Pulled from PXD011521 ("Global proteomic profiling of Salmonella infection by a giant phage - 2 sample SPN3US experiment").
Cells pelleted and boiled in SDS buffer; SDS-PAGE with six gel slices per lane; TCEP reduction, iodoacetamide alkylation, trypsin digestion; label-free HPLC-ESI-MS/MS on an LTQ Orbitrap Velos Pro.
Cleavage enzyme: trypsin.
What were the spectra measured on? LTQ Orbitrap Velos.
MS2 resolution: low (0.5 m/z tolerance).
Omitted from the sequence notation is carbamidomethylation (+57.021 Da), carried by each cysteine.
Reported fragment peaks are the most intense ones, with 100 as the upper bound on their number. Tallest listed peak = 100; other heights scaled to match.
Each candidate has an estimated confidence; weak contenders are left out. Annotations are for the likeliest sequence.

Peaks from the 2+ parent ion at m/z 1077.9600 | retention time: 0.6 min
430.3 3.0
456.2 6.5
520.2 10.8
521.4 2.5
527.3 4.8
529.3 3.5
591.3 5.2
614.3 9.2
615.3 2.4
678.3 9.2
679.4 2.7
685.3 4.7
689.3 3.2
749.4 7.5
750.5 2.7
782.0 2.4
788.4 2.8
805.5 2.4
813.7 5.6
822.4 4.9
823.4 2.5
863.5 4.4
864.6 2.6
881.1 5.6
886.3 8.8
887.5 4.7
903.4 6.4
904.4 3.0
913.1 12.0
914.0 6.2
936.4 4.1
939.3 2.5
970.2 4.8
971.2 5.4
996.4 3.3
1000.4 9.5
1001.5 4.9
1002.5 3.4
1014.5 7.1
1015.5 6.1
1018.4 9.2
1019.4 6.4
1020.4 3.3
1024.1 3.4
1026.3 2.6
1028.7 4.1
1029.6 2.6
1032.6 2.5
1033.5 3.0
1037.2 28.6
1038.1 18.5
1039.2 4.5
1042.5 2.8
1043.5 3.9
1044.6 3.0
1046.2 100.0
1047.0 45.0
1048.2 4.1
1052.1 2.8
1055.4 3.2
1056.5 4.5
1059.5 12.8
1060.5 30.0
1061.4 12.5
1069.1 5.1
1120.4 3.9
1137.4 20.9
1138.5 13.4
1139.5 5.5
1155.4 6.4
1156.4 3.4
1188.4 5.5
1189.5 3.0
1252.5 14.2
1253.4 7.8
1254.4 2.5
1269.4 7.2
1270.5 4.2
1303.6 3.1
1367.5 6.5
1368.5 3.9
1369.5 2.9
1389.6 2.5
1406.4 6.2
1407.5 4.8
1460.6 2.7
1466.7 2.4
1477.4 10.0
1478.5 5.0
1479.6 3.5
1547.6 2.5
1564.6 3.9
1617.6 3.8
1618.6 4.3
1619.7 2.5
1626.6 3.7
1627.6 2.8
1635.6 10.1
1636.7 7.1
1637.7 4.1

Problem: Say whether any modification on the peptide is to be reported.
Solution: Yes, report oxidation on M17.

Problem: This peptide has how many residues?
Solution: The peptide has 19 residues.

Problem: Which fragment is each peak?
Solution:
| m/z | ion |
|---|---|
| 520.2 | y4 |
| 591.3 | y5 |
| 678.3 | y6 |
| 749.4 | y7 |
| 1000.4 | y9 |
| 1137.4 | y10 |
| 1252.5 | y11 |
| 1367.5 | y12 |
| 1466.7 | y13 |
| 1626.6 | y14 |
| 913.1 | y16 2+ |
| 430.3 | b4 |
| 529.3 | b5 |
| 689.3 | b6 |
| 788.4 | b7 |
| 903.4 | b8 |
| 1018.4 | b9 |
| 1155.4 | b10 |
| 1269.4 | b11 |
| 1477.4 | b13 |
| 1564.6 | b14 |
| 1635.6 | b15 |
| 1460.6 | b13-NH3 |
| 1547.6 | b14-NH3 |
| 1617.6 | b15-H2O |
| 1618.6 | b15-NH3 |
| 886.3 | y8 or b8-NH3 |
| 521.4 | y4 isotope |
| 679.4 | y6 isotope |
| 750.5 | y7 isotope |
| 904.4 | b8 isotope |
| 1019.4 | b9 isotope |
| 1138.5 | y10 isotope |
| 1156.4 | b10 isotope |
| 1253.4 | y11 isotope |
| 1270.5 | b11 isotope |
| 1368.5 | y12 isotope |
| 1478.5 | b13 isotope |
| 1619.7 | b15-NH3 isotope |
| 1627.6 | y14 isotope |
| 1636.7 | b15 isotope |

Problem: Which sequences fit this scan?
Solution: SQDVVCVDDHNHASAPM(ox)TR
How sure: 0.99

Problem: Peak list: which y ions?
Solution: y4, y5, y6, y7, y9, y10, y11, y12, y13, y14 and y16.